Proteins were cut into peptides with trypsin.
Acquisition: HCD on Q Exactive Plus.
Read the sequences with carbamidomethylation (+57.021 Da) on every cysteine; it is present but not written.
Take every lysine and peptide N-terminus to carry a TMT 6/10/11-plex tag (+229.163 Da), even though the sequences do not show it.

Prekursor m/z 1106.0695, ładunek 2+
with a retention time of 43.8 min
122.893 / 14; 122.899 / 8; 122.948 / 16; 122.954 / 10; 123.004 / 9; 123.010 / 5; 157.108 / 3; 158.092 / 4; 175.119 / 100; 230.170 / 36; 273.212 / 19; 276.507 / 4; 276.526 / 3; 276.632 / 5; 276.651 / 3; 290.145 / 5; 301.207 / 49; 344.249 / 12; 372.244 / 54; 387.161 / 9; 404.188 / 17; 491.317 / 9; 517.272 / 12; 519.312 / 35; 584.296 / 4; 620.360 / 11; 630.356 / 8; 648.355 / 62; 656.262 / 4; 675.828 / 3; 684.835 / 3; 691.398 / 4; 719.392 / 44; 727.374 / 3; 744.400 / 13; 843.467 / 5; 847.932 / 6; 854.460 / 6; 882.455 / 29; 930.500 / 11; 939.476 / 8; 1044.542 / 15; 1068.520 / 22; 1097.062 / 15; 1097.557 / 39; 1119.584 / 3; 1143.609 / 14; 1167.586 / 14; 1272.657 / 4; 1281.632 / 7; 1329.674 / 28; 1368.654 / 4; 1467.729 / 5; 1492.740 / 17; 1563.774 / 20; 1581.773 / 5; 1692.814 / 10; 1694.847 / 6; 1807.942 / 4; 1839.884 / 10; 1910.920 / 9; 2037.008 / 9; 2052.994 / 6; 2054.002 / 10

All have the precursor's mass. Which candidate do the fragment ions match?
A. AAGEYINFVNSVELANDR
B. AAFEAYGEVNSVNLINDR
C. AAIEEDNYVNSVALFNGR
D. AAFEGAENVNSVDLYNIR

B - AAFEAYGEVNSVNLINDR.

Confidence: confident
Fragment assignments:
y1-H2O 157.108
y1-NH3 158.092
y1 175.119
cleaved tag 230.170
a1 273.212
y2 290.145
b1 301.207
a2 344.249
b2 372.244
y3-NH3 387.161
y3 404.188
a3 491.317
y4 517.272
b3 519.312
a4 620.360
y5 630.356
b4 648.355
a5 691.398
b5 719.392
y6-NH3 727.374
y6 744.400
y7 843.467
a6 854.460
b6 882.455
y8 930.500
b7 939.476
y9 1044.542
b8 1068.520
prec-H2O^2+ 1097.062
prec-NH3^2+ 1097.557
y10 1143.609
b9 1167.586
y11 1272.657
b10 1281.632
y12 1329.674
b11 1368.654
b12 1467.729
y13 1492.740
y14 1563.774
b13 1581.773
y15 1692.814
b14 1694.847
b15 1807.942
y16 1839.884
y17 1910.920
b17 2037.008